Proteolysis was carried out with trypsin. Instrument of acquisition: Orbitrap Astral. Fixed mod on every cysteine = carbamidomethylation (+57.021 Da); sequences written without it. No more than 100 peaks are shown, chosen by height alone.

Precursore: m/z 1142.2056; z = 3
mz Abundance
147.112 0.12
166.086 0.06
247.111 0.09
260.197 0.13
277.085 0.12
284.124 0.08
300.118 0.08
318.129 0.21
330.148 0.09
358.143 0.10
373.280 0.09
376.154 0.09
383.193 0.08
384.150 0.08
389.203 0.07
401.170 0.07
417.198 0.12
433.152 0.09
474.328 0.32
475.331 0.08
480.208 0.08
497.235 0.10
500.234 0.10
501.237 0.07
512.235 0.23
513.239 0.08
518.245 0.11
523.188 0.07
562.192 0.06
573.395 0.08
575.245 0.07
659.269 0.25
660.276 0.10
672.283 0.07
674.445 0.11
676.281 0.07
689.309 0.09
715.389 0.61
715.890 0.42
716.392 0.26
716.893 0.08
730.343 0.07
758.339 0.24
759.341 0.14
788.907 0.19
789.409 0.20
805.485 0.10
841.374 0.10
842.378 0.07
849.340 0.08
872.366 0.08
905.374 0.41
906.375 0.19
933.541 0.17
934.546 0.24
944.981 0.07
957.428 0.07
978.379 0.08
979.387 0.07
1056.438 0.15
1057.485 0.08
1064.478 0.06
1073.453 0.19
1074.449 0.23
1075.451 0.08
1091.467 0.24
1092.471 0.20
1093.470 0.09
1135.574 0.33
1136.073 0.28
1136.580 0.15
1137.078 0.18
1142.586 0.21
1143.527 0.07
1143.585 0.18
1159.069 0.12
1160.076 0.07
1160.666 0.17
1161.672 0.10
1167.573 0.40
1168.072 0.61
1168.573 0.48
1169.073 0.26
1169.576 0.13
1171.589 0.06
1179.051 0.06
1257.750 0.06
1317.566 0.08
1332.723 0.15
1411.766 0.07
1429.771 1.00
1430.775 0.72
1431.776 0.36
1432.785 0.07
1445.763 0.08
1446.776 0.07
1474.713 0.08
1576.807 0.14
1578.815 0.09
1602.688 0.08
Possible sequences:
1. TTDVTGNCELPEGVEM[Oxidation]VM[Oxidation]PGDNIQMTVTLIK | firm
Precursor error: +0.9 ppm
Matched intensity: 77%
Cleavages seen: 21 of 30
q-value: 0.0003
Neutral mass: 3423.595 Da
Order not shown by the fragments: T1-D3, G6-N7, P11-E12, G13-E15, M16-V17, G20-D21, N22-I23
Peak assignments:
* 1429.771 = y13
* 1430.775 = y13 iso1
* 715.389 = y13^2
* 1168.072 = y21^2 iso1
* 1168.573 = y21^2 iso2
* 715.890 = y13^2 iso1
* 1167.573 = y21^2
* 1431.776 = y13 iso2
* 1135.574 = y21-CH4SO^2
* 474.328 = y4
* 1136.073 = y21-CH4SO^2 iso1
* 1169.073 = y21^2 iso3
* 716.392 = y13^2 iso2
* 659.269 = internal PEGVEM[Oxidation]
* 1091.467 = b10
* 1074.449 = b10-NH3
* 512.235 = internal PEGVE
* 318.129 = b3
* 789.409 = y14^2 iso1
* 1092.471 = b10 iso1
* 1073.453 = b10-H2O
* 788.907 = y14^2
* 1137.078 = y21-CH4SO^2 iso3
* 1160.666 = y10
* 933.541 = y8
* 1332.723 = y12
* 1136.580 = y21-CH4SO^2 iso2
* 1576.807 = y14
* 260.197 = y2
* 147.112 = y1
* 1159.069 = y21-NH3^2
* 277.085 = internal EM[Oxidation]
* 417.198 = b4
* 518.245 = b5
* 674.445 = y6
* 805.485 = y7
* 660.276 = internal PEGVEM[Oxidation] iso1
* 1161.672 = y10 iso1
* 500.234 = b5-H2O
* 358.143 = internal VEM[Oxidation]-H2O
* 497.235 = internal PGDNI
* 689.309 = b7
* 373.280 = y3
* 376.154 = internal VEM[Oxidation]
* 1093.470 = b10 iso2
* 433.152 = internal TGNC
* 247.111 = internal M[Oxidation]V
* 284.124 = internal PEG
* 978.379 = b9
* 573.395 = y5
* 300.118 = b3-H2O
* 716.893 = y13^2 iso3
* 513.239 = internal PEGVE iso1
* 384.150 = internal PGDN
* 383.193 = internal PEGV
* 1317.566 = b12
* 1602.688 = b15
* 849.340 = b8
* 475.331 = y4 iso1
* 1075.451 = b10-NH3 iso1
* 1411.766 = y13-H2O
* 523.188 = internal EM[Oxidation]VM[Oxidation]
* 672.283 = b7-NH3
* 501.237 = b5-H2O iso1
* 1432.785 = y13 iso3
* 979.387 = b9 iso1
* 389.203 = a4